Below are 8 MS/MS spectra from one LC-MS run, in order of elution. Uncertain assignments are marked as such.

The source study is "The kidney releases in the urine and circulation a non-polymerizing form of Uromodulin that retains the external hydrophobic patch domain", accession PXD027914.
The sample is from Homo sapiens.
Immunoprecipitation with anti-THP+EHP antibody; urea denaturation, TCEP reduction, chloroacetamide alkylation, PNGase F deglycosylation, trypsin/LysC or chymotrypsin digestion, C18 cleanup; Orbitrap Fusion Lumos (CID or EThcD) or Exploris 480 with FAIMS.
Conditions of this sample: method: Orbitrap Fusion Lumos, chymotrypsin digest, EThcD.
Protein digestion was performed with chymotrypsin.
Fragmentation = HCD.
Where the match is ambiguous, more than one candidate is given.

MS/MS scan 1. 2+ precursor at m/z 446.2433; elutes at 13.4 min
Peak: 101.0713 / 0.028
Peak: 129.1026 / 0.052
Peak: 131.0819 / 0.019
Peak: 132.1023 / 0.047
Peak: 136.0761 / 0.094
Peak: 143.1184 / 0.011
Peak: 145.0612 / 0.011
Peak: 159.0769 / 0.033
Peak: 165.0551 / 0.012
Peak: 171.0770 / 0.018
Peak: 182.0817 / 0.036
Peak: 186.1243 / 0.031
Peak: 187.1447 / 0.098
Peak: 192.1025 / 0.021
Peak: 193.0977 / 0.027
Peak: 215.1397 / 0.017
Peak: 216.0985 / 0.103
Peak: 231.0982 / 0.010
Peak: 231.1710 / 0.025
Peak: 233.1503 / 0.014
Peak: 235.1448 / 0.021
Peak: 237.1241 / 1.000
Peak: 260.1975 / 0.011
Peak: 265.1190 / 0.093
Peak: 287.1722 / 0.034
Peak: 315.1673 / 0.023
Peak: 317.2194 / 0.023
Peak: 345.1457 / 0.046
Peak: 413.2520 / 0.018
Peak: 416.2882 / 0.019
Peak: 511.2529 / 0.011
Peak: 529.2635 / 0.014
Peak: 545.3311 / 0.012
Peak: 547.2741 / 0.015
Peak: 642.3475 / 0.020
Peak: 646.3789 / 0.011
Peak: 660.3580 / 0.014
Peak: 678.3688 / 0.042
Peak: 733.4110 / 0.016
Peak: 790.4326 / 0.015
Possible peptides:
  TGSTEVGKL (90%)
Assigned peaks: {"y1 +L": 132.1023, "y2 +K": 260.1975, "y3 +G": 317.2194, "y4 +V": 416.2882, "y5 +E": 545.3311, "y6 +T": 646.3789, "y7 +S": 733.4110, "y8 +G": 790.4326, "b2 +TG": 159.0769, "a2": 131.0819}

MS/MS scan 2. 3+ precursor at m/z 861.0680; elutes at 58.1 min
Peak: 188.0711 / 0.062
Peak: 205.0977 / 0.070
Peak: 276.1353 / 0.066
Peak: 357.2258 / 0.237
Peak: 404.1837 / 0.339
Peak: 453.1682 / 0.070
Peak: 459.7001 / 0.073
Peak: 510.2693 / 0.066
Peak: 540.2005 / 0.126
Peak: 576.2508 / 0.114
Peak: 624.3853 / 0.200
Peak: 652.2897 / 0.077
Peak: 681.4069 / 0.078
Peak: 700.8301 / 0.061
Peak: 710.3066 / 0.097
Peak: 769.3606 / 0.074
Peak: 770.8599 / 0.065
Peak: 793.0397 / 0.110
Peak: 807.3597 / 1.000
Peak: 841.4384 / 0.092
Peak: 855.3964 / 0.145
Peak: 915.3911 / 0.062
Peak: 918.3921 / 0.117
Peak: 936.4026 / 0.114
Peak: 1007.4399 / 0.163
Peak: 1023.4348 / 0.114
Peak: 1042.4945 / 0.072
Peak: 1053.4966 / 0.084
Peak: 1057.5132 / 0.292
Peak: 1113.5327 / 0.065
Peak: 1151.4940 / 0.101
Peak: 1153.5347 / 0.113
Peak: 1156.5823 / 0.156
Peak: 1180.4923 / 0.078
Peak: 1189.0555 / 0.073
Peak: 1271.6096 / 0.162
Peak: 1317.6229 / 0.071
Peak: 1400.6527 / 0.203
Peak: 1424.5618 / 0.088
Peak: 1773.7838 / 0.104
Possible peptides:
  NNMRSQYEQLAEQNRKDAEAW (90%)
Assigned peaks: {"y1 +W": 205.0977, "y2 +A": 276.1353, "y11": 1317.6229, "b8": 1023.4348, "b9 +Q": 1151.4940, "b9^2": 576.2508, "b17^2": 1053.4966, "b19^2 +AE": 1153.5347, "b20^2 +A": 1189.0555, "prec-NH3^3": 855.3964}

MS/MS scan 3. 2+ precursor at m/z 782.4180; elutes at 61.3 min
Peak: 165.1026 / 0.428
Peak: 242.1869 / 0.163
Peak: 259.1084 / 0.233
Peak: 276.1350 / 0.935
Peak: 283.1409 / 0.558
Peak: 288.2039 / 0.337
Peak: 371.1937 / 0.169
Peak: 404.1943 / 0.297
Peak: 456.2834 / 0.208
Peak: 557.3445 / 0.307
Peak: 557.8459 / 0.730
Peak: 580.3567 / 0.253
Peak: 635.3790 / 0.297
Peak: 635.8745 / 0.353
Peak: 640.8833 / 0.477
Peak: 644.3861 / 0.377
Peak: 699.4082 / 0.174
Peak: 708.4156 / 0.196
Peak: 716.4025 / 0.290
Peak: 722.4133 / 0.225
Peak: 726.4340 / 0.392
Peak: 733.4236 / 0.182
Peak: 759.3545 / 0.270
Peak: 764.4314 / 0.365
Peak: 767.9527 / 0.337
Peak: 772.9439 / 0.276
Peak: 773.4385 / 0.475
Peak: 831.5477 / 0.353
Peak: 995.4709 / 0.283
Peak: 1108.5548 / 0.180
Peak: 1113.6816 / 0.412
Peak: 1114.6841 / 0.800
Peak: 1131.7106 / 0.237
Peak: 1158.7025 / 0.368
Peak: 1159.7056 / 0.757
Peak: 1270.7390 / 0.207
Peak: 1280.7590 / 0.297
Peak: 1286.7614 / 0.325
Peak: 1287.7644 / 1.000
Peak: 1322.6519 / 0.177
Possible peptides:
  LKDVIATDKEDVAF (60%)
Assigned peaks: {"y9": 995.4709, "y10 +I": 1108.5548, "y12 +DV": 1322.6519, "b2 +LK": 242.1869, "b4 +DV": 456.2834}

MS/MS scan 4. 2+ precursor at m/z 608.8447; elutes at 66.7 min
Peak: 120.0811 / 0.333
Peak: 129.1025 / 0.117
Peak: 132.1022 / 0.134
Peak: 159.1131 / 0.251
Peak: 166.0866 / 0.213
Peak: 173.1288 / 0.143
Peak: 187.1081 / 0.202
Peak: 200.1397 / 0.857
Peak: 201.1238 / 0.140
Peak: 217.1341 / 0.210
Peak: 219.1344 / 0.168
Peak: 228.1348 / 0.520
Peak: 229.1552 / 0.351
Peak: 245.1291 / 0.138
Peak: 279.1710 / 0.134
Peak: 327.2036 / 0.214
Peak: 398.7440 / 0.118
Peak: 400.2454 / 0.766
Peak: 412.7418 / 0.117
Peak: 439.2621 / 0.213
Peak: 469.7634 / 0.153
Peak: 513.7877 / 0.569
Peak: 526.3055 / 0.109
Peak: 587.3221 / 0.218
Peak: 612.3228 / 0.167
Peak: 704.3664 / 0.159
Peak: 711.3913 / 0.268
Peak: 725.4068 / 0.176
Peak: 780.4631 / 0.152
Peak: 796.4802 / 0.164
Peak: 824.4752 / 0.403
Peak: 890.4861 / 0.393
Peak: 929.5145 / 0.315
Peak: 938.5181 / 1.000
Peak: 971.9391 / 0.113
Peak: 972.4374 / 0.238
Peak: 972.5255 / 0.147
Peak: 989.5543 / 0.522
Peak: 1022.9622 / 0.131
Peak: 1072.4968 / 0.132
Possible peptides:
  NLVQRNVNIF (95%)
Assigned peaks: {"y1 +F": 166.0866, "y2 +I": 279.1710, "y7": 890.4861, "y8 +V": 989.5543, "b2 +NL": 228.1348, "b3 +V": 327.2036, "b6 +QRN": 725.4068, "b7 +V": 824.4752, "b7^2": 412.7418, "b8 +N": 938.5181, "b8^2": 469.7634, "b9^2 +I": 526.3055, "y8-NH3": 972.5255, "a2": 200.1397, "a7": 796.4802, "imm F": 120.0811}

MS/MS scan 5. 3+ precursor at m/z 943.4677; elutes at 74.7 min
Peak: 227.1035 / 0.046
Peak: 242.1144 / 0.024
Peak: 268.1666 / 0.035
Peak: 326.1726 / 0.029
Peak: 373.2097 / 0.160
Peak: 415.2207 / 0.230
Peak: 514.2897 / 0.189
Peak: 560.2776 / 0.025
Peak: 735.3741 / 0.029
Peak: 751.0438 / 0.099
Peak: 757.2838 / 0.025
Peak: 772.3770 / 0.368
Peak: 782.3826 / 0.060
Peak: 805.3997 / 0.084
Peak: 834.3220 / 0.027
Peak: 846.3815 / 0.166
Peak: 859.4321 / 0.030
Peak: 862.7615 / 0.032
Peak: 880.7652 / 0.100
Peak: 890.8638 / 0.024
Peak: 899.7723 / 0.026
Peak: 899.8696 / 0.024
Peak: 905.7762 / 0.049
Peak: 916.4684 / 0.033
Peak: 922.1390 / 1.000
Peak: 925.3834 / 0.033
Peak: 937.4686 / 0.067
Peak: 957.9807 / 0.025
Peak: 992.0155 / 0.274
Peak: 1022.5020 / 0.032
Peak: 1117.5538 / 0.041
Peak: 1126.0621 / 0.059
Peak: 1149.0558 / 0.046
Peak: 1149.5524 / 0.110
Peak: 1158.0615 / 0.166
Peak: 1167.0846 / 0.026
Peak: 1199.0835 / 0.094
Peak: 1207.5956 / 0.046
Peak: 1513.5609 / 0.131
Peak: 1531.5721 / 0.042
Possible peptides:
  IERANM(+15.99)DGSQRERLIEEGVDVPEGL (60%)
Assigned peaks: {"y4": 415.2207, "y5 +V": 514.2897, "y18^2": 992.0155, "y23^3": 862.7615, "y24^3 +E": 905.7762, "b7": 846.3815, "b16^2": 957.9807, "b17^2 +E": 1022.5020, "b20^2 +GVD": 1158.0615, "b21^2 +V": 1207.5956, "b7-CH4SO": 782.3826, "b20-H2O^2": 1149.0558, "b20-NH3^2": 1149.5524, "b21-NH3^2": 1199.0835, "prec-CH4SO^3": 922.1390, "prec-H2O^3": 937.4686, "internal-VPE": 326.1726}

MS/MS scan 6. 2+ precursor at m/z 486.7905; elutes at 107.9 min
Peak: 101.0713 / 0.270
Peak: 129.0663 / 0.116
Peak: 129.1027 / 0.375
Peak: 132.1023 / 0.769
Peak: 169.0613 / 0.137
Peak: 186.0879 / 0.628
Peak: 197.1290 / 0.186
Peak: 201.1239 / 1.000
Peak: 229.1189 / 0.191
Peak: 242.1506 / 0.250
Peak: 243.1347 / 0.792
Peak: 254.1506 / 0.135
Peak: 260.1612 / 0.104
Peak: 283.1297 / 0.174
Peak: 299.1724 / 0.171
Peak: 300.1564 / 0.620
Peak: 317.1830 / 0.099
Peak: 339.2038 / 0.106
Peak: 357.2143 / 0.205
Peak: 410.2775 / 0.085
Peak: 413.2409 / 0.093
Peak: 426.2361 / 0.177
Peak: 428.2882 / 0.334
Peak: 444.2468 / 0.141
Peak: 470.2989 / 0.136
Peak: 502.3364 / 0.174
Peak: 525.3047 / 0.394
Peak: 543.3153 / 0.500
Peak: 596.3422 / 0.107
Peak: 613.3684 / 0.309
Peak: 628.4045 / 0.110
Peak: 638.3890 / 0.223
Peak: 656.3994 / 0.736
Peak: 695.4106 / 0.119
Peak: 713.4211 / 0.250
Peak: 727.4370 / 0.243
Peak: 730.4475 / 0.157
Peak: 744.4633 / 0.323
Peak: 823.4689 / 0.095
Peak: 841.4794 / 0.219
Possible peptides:
  DLKSVLGQL (99%)
Assigned peaks: {"y1 +L": 132.1023, "y2 +Q": 260.1612, "y3 +G": 317.1830, "y7": 744.4633, "b2 +DL": 229.1189, "b3 +K": 357.2143, "b4 +S": 444.2468, "b5 +V": 543.3153, "b6 +L": 656.3994, "b7 +G": 713.4211, "b8 +Q": 841.4794, "y2-H2O": 242.1506, "y2-NH3": 243.1347, "y3-H2O": 299.1724, "y3-NH3": 300.1564, "y4-NH3": 413.2409, "y7-NH3": 727.4370, "b3-H2O": 339.2038, "b4-H2O": 426.2361, "b5-H2O": 525.3047, "b6-H2O": 638.3890, "b7-H2O": 695.4106, "b8-H2O": 823.4689, "a2": 201.1239, "a6": 628.4045, "internal-GQ": 186.0879, "internal-LKSV": 428.2882, "imm Q": 101.0713}

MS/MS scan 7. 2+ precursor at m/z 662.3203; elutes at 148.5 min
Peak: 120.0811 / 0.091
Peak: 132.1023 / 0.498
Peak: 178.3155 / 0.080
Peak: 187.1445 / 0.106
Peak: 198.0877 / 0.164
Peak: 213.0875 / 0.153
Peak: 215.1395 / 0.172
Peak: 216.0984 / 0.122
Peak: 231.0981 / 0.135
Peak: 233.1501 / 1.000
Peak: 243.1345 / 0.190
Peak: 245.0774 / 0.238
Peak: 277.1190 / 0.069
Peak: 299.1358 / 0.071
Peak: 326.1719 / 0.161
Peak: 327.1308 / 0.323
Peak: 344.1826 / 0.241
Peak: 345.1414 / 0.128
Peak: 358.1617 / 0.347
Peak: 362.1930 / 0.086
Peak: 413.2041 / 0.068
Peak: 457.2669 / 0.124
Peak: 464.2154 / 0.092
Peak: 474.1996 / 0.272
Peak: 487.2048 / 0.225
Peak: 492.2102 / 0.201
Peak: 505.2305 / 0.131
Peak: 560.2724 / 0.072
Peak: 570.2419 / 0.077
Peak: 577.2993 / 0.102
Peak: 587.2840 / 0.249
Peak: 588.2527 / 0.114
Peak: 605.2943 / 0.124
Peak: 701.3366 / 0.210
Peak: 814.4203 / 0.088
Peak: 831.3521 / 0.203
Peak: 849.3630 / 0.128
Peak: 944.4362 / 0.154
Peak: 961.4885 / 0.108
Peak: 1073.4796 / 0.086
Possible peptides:
  GGTEFIDELETL (99%)
Assigned peaks: {"y1 +L": 132.1023, "y2 +T": 233.1501, "y3 +E": 362.1930, "b3 +GGT": 216.0984, "b4 +E": 345.1414, "b5 +F": 492.2102, "b6 +I": 605.2943, "b8 +DE": 849.3630, "y2-H2O": 215.1395, "y3-H2O": 344.1826, "y4-H2O": 457.2669, "y6-H2O": 701.3366, "y7-H2O": 814.4203, "y8-H2O": 961.4885, "b3-H2O": 198.0877, "b4-H2O": 327.1308, "b5-H2O": 474.1996, "b6-H2O": 587.2840, "b8-H2O": 831.3521, "b9-H2O": 944.4362, "b10-H2O": 1073.4796, "a5": 464.2154, "a6": 577.2993, "internal-TE-H2O": 213.0875, "internal-TE": 231.0981, "internal-EL": 243.1345, "internal-DE": 245.0774, "internal-EF": 277.1190, "internal-IDE": 358.1617, "internal-DELE": 487.2048, "internal-EFID": 505.2305, "imm F": 120.0811}

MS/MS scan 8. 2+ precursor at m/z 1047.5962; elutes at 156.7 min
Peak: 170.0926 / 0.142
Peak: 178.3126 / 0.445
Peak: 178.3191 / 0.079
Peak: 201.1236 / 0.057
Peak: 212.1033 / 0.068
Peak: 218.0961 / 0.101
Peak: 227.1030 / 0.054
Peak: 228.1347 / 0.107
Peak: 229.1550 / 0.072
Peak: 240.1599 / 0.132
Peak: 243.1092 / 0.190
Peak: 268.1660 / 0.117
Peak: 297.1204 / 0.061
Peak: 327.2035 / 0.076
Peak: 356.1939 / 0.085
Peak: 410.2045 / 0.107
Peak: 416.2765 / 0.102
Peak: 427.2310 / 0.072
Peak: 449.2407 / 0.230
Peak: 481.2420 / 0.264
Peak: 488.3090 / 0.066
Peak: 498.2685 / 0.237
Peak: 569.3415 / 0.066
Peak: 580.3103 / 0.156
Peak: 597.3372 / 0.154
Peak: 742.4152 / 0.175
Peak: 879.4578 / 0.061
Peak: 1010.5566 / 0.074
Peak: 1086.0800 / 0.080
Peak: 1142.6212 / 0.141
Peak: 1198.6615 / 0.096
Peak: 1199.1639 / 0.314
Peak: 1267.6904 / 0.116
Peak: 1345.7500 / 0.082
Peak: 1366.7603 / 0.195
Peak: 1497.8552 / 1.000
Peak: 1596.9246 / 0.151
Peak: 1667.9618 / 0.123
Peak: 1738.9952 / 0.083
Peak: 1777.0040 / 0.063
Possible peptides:
  NGALAAVPVQDLGSTVIKEVL (90%)
Assigned peaks: {"y4": 488.3090, "y14": 1497.8552, "y15 +V": 1596.9246, "y16 +A": 1667.9618, "y17 +A": 1738.9952, "b3 +NGA": 243.1092, "b4 +L": 356.1939, "b5 +A": 427.2310, "b6 +A": 498.2685, "b7 +V": 597.3372, "b5-NH3": 410.2045, "b6-NH3": 481.2420, "b7-NH3": 580.3103, "a7": 569.3415, "internal-TV": 201.1236, "internal-VQ": 228.1347, "internal-AVP": 268.1660, "internal-ALAA": 327.2035}